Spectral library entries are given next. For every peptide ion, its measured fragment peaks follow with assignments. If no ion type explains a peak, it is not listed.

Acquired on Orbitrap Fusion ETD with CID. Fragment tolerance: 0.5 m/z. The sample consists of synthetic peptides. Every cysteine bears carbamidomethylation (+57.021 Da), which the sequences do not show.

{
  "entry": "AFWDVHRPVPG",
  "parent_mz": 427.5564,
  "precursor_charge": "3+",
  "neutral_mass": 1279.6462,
  "mz": [173.1, 191.1, 219.1, 381.3, 438.8, 520.2, 521.2, 531.8, 555.0, 605.5],
  "intensity": [3, 21, 14, 14, 3, 4, 1, 100, 18, 11],
  "assignment": ["y2", "a2", "b2", "y7^2+", "y8^2+", "b4", "b4 isotope", "y9^2+", "b9^2+", "y10^2+"]
}
Confidence: confident